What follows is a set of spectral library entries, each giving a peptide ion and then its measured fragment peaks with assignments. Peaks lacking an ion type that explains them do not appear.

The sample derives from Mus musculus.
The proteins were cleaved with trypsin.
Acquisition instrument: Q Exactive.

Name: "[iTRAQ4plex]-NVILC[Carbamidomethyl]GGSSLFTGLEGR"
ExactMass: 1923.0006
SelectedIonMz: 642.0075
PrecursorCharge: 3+
m_z: [120.08, 133.04, 145.11, 158.09, 175.12, 232.14, 259.15, 358.22, 443.31, 471.30, 531.29, 584.39, 632.34, 744.42, 761.40, 779.41, 858.47, 892.49, 979.53, 1014.52]
abundance: [999, 154, 282, 153, 529, 233, 97, 396, 98, 614, 397, 424, 545, 115, 109, 651, 131, 144, 134, 145]
annotation: ["imm. F", "imm. C(cam)", "intact tag", "y1-NH3", "y1", "y2", "b1", "b2", "a3", "b3", "y5", "b4", "y6", "b5", "y7-H2O", "y7", "b7", "y8", "y9", "b9-H2O"]
ID confidence: very strong